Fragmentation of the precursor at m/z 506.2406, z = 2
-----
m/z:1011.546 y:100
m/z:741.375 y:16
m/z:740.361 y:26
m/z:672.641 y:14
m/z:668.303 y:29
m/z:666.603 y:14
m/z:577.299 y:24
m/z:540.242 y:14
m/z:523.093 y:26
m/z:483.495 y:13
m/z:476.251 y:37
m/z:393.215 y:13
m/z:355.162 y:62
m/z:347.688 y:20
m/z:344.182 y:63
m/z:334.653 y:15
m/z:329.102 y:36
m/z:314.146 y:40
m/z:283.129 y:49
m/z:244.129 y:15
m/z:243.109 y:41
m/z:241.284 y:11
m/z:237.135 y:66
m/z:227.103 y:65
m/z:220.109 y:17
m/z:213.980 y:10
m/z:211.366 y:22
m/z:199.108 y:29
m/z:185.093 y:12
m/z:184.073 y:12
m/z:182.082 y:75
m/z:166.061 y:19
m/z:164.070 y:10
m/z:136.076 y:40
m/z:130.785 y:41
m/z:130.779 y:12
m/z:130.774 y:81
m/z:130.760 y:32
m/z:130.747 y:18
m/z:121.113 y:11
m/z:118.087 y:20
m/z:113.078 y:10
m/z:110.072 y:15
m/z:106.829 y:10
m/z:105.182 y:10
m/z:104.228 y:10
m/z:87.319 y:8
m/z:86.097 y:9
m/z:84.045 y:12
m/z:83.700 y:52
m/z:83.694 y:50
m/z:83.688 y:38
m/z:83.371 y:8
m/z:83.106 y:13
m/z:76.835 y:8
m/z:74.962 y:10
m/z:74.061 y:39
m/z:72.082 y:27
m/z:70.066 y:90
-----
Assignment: NQAPEQPEV
Confidence: confident
Also possible: none close
Theoretical neutral mass: 1010.4669 Da
Error: -0.2 ppm
Cleavages seen: 5 of 8
Organism: Homo sapiens
Order not shown by the fragments: N1-Q2, P4-E5, P7-E8
Identified fragments:
| m/z | ion |
|---|---|
| 118.09 | y1 |
| 344.18 | y3 |
| 243.11 | b2 |
| 314.15 | b3 |
| 540.24 | b5 |
| 668.30 | b6 |
| 70.07 | imm(P) |
| 72.08 | imm(V) |
| 84.05 | imm(E-H2O) |

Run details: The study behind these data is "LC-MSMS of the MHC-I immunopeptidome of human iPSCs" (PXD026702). The specimen is from Homo sapiens. Sample conditions: strain: hiPSC22; material: cells; treatment: interferon gamma; dose: 40 ng/mL; time: 72 hours; extract: MHC class I immunoprecipitation (W6/32). The spectra come from peptides that were not subjected to protease digestion. MS used: Q Exactive HF.